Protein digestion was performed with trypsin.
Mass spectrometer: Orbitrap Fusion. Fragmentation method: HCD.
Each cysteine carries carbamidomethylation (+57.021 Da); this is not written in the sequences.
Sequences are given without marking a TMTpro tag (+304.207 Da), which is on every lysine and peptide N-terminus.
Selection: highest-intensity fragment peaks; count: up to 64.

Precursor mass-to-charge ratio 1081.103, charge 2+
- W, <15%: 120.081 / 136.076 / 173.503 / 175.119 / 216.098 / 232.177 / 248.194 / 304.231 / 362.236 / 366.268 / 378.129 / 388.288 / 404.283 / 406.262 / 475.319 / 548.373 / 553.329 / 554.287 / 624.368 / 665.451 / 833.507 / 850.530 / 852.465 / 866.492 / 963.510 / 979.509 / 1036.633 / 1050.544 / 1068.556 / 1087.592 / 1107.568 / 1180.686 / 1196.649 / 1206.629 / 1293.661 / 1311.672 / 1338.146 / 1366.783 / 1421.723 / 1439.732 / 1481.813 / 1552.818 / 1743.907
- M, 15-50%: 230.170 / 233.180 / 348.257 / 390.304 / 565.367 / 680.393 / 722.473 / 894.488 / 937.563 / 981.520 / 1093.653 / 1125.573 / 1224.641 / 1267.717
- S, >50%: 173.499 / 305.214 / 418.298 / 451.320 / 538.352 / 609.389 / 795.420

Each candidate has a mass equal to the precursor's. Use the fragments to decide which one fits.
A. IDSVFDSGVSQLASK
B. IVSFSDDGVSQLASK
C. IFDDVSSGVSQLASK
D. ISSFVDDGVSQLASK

C; IFDDVSSGVSQLASK.

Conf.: 99%
Labelled peaks:
120.08: F immonium
216.10: int. SQ
305.21: cleaved tag
378.13: int. FDD
390.30: a1
418.30: b1
451.32: y1
538.35: y2
565.37: b2
609.39: y3
680.39: b3
722.47: y4
795.42: b4
833.51: y5-NH3
850.53: y5
866.49: a5
894.49: b5
937.56: y6
963.51: b6-H2O
981.52: b6
1036.63: y7
1050.54: b7-H2O
1068.56: b7
1093.65: y8
1107.57: b8-H2O
1125.57: b8
1180.69: y9
1196.65: a9
1206.63: b9-H2O
1224.64: b9
1267.72: y10
1293.66: b10-H2O
1311.67: b10
1366.78: y11
1421.72: b11-H2O
1439.73: b11
1481.81: y12
1552.82: b12
1743.91: y14